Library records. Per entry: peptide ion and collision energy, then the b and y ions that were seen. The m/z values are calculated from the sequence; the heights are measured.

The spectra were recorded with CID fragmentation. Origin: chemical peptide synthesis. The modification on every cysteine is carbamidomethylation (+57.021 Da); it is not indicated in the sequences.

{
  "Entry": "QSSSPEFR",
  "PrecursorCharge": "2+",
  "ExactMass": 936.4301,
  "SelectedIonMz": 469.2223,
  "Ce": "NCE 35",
  "peak_list": [[175.119, 19, "y1"], [216.098, 43, "b2"], [274.645, 8, "y4++"], [303.130, 15, "b3"], [318.161, 2, "y5++"], [322.187, 26, "y2"], [361.677, 11, "y6++"], [390.162, 14, "b4"], [405.193, 9, "y7++"], [451.230, 72, "y3"], [548.283, 27, "y4"], [616.257, 9, "b6"], [635.315, 23, "y5"], [722.347, 100, "y6"], [763.326, 4, "b7"], [809.379, 4, "y7"]]
}

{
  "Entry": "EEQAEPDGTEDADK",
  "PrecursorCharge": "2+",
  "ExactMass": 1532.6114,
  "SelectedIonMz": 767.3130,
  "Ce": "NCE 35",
  "peak_list": [[387.151, 2, "b3"], [448.204, 1, "y4"], [458.188, 2, "b4"], [577.246, 1, "y5"], [587.231, 19, "b5"], [638.270, 6, "y12++"], [735.316, 4, "y7"], [850.342, 1, "y8"], [947.395, 100, "y9"], [1076.438, 9, "y10"], [1147.475, 6, "y11"]]
}

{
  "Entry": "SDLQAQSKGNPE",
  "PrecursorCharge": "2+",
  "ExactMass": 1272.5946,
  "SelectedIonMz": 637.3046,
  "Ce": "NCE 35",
  "peak_list": [[245.113, 54, "y2"], [316.150, 4, "b3"], [359.156, 2, "y3"], [416.178, 2, "y4"], [444.209, 5, "b4"], [458.230, 2, "b9++"], [479.733, 2, "y9++"], [515.246, 13, "b5"], [536.275, 8, "y10++"], [544.273, 15, "y5"], [563.778, 18, "b11++"], [593.789, 9, "y11++"], [631.305, 7, "y6"], [730.337, 4, "b7"], [759.363, 13, "y7"], [830.400, 22, "y8"], [858.432, 5, "b8"], [915.453, 3, "b9"], [958.459, 5, "y9"], [1029.496, 100, "b10"], [1071.543, 1, "y10"]]
}

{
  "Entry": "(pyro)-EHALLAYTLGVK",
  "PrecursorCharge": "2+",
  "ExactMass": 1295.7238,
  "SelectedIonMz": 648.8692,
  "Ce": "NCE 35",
  "peak_list": [[246.181, 2, "y2"], [249.098, 21, "b2"], [303.203, 8, "y3"], [320.135, 39, "b3"], [340.703, 2, "y6++"], [416.287, 8, "y4"], [433.219, 70, "b4"], [441.229, 1, "b8++"], [489.305, 2, "y9++"], [517.334, 19, "y5"], [524.824, 1, "y10++"], [526.282, 1, "b10++"], [546.303, 60, "b5"], [593.353, 1, "y11++"], [617.341, 46, "b6"], [680.398, 49, "y6"], [751.435, 100, "y7"], [780.404, 10, "b7"], [864.519, 68, "y8"], [881.452, 3, "b8"], [977.603, 22, "y9"], [994.536, 2, "b9"], [1048.640, 14, "y10"], [1051.557, 9, "b10"], [1150.625, 15, "b11"]]
}

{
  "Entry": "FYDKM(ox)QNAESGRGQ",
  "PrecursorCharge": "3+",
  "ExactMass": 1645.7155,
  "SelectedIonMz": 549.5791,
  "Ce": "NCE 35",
  "peak_list": [[204.098, 2, "y2"], [209.114, 1, "y4++"], [252.630, 1, "y5++"], [311.139, 15, "b2"], [317.151, 3, "y6++"], [352.670, 3, "y7++"], [360.199, 1, "y3"], [409.691, 3, "y8++"], [415.181, 3, "b6++"], [417.220, 16, "y4"], [426.166, 10, "b3"], [472.203, 20, "b7++"], [473.720, 9, "y9++"], [504.252, 68, "y5"], [507.721, 46, "b8++"], [554.261, 2, "b4"], [572.242, 32, "b9++"], [611.286, 11, "y11++"], [615.758, 14, "b10++"], [633.295, 47, "y6"], [644.269, 4, "b11++"], [668.799, 100, "y12++"], [701.296, 10, "b5"], [704.332, 15, "y7"], [722.320, 5, "b12++"], [750.331, 27, "y13++"], [750.830, 34, "b13++"], [818.375, 3, "y8"], [829.355, 5, "b6"], [943.398, 2, "b7"], [1014.435, 2, "b8"]]
}